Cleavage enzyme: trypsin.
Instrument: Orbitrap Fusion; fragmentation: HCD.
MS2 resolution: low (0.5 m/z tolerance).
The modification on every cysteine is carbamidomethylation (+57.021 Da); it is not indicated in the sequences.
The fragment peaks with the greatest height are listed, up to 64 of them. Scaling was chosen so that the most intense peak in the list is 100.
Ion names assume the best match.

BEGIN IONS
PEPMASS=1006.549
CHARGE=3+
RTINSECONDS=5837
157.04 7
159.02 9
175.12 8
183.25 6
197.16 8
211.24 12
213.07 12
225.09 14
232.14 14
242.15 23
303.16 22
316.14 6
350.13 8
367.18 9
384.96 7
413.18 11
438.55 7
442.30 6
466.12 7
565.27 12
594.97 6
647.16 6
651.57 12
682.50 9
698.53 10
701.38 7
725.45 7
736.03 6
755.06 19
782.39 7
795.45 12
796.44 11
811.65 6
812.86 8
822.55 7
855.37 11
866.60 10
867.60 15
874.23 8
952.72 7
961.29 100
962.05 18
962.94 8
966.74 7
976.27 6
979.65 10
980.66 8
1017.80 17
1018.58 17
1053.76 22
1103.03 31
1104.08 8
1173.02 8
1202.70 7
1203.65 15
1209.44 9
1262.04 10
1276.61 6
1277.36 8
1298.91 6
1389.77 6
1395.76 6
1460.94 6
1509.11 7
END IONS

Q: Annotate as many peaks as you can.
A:
- y1 +R, 175.12
- y6, 698.53
- y8 2+ +GK, 442.30
- y12, 1298.91
- y14 2+ +PI, 755.06
- y15 2+ +L, 811.65
- y16 2+ +S, 855.37
- y18 2+ +PD, 961.29
- y21 2+ +VAL, 1103.03
- y23 2+ +SI, 1202.70
- b2 +IQ, 242.15
- b6, 701.38
- b23 2+, 1209.44
- y1-H2O, 157.04
- y8-NH3, 866.60
- b2-NH3, 225.09
- y19 2+ or b19 2+, 1017.80
- imm W, 159.02

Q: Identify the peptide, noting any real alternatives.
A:
#1 IQWDASIVALPDSLPINAETGKPLAELR, 99%

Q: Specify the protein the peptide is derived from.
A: Uncharacterized protein (KEC54_26035, A0AAX3WGE8), residues 180 to 207 (other genes whose proteins hold it: 1).

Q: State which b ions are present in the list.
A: b2, b6 and b23.

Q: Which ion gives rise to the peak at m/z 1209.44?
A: What appears at m/z 1209.44 is b23 2+, namely the first 23 residues (IQWDASIVALPDSLPINAETGKP), charge 2+.